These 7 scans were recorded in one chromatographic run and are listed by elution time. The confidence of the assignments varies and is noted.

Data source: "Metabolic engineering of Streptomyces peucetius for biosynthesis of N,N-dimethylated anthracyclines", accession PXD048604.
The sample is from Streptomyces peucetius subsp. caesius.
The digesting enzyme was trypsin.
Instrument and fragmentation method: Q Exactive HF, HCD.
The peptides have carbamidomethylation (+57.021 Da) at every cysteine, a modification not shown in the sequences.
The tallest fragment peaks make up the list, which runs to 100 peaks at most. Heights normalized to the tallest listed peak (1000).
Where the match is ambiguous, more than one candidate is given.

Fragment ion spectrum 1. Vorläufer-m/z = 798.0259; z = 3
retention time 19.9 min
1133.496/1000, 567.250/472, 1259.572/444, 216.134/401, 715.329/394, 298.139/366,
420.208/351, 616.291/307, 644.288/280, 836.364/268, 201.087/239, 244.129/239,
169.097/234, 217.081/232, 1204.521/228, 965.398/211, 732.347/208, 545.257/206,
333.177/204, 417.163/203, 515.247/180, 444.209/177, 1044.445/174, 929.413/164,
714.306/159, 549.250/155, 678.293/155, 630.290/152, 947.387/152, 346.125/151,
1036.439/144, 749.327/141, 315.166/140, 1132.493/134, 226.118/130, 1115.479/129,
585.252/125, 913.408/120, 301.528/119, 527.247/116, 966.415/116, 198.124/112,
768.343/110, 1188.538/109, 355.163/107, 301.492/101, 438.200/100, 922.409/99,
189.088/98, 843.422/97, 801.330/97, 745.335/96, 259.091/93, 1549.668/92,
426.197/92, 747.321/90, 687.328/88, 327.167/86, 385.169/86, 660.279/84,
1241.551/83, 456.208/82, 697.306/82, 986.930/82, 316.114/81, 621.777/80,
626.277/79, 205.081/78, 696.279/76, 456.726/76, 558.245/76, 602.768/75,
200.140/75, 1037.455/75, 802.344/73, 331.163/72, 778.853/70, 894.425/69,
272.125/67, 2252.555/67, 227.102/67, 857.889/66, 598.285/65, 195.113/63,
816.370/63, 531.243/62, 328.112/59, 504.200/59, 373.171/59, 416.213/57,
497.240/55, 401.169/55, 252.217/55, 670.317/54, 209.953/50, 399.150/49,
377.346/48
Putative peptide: unidentified

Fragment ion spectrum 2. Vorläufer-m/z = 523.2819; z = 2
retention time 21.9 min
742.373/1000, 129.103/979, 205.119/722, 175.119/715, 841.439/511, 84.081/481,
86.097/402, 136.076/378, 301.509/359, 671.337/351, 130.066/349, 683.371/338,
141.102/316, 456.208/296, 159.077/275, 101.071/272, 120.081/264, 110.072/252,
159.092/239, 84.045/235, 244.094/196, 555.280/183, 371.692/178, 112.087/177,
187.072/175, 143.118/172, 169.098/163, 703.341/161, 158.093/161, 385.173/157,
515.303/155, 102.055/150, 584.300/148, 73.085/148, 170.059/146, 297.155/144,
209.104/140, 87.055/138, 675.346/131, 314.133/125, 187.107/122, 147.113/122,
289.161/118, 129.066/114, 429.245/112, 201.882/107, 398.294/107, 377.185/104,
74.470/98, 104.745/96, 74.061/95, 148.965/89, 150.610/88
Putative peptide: SAKPTDAAVVS
Probability: 55%
Annotation: {"74.06": "imm. T", "84.08": "imm. K-NH3", "159.08": "b2", "187.11": "y2-H2O", "205.12": "y2", "314.13": "int PTD", "371.69": "b8^2", "385.17": "int PTDA", "456.21": "int PTDAA", "555.28": "int PTDAAV", "671.34": "b7", "742.37": "b8", "841.44": "b9"}

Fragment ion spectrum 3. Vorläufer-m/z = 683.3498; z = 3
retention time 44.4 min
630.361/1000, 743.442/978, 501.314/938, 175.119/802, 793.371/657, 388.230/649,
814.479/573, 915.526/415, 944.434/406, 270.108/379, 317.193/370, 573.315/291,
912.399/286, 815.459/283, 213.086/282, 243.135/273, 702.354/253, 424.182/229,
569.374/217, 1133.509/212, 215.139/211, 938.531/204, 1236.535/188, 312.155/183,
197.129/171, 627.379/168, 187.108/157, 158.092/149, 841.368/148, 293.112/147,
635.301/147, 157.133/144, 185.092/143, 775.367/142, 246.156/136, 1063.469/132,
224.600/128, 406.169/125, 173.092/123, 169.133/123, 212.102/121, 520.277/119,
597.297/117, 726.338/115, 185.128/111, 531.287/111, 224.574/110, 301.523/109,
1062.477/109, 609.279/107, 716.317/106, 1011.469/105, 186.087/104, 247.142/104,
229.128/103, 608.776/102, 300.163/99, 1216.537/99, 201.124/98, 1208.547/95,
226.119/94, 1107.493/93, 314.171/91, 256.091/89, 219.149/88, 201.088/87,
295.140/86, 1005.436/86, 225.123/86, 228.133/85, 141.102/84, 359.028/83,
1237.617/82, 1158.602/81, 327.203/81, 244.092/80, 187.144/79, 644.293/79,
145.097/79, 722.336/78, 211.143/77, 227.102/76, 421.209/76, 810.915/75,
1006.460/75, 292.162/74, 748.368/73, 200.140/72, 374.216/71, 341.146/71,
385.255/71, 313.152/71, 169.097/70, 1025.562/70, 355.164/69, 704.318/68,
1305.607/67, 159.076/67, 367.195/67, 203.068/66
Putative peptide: unassigned

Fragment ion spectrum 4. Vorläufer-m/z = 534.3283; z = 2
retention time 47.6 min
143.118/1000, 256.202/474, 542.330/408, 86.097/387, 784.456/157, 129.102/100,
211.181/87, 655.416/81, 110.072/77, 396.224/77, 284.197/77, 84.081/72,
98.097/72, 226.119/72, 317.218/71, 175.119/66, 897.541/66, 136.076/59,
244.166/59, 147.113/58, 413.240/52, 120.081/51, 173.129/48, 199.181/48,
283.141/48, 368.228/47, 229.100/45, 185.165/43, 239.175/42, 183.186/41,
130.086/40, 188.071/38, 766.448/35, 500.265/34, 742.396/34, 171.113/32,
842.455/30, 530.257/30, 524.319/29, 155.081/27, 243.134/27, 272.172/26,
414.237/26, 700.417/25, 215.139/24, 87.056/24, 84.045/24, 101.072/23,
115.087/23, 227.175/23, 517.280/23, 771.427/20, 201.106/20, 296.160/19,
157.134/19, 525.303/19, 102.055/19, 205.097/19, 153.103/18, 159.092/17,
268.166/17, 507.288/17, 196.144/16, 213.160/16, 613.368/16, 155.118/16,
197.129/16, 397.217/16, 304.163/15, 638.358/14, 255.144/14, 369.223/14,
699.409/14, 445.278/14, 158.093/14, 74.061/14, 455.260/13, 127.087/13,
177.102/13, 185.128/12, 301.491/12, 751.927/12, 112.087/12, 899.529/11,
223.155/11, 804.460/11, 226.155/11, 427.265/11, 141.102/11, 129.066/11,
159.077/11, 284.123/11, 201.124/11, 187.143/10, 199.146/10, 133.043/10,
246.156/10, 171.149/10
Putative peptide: unknown

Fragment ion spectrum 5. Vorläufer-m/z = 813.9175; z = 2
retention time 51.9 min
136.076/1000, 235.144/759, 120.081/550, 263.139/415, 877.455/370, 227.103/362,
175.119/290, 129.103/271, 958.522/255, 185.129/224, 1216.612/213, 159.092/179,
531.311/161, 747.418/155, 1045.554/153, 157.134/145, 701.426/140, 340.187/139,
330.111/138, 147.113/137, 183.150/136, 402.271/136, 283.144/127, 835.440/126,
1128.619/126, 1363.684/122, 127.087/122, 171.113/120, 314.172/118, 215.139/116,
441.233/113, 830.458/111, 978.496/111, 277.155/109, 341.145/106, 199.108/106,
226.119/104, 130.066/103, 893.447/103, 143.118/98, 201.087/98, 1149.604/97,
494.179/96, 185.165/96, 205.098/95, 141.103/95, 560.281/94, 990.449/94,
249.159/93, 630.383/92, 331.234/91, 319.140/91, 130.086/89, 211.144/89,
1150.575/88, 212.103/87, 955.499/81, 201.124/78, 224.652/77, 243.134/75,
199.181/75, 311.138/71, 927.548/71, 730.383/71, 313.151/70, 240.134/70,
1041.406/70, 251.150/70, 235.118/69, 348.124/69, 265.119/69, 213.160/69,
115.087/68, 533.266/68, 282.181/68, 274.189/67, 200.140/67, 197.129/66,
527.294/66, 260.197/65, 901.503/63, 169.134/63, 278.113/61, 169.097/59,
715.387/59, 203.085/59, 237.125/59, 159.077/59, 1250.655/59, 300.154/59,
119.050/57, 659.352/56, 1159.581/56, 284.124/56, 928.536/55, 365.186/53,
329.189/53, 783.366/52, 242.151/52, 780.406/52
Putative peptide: none found

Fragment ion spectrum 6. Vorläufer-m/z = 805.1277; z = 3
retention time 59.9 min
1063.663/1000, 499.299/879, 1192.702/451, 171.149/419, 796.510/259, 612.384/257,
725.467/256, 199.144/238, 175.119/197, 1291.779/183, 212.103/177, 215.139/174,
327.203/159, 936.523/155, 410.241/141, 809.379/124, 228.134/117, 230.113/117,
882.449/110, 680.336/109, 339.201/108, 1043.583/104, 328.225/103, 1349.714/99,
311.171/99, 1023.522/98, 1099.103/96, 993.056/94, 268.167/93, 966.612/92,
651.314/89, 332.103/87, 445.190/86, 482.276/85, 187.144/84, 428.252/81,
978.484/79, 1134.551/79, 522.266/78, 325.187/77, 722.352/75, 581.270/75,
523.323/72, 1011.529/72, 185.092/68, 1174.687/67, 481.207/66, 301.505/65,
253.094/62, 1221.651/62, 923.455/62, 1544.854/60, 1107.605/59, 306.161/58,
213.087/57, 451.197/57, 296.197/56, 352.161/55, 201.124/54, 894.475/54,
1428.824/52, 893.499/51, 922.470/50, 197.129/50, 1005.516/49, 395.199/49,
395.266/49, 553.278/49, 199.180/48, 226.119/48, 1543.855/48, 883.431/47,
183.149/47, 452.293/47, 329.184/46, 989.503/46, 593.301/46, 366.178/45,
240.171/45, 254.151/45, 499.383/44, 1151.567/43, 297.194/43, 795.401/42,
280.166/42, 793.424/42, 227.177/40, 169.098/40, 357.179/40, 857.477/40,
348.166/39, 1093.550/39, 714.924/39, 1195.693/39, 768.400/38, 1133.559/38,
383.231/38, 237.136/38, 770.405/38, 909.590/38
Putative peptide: no reliable match

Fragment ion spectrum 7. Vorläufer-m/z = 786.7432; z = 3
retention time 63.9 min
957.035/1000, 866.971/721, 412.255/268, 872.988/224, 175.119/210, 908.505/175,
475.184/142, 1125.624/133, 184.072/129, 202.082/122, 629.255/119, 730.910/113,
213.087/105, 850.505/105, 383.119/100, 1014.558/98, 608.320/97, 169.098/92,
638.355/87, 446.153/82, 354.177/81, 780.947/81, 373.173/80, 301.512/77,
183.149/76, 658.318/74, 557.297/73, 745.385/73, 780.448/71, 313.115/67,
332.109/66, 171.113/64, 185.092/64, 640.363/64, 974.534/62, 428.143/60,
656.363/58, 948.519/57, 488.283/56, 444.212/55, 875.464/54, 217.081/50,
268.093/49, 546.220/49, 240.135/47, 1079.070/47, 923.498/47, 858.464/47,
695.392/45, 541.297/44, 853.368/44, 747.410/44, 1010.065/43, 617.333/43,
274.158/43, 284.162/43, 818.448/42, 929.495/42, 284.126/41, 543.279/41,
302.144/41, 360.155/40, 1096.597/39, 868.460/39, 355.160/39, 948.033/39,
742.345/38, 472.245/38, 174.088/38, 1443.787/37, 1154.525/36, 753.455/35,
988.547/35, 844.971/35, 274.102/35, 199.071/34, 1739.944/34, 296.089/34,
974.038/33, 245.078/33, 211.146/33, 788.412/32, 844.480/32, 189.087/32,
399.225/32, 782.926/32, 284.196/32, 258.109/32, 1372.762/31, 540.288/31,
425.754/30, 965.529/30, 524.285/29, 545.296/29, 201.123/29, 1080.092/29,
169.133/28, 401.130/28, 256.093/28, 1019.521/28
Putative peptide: no reliable match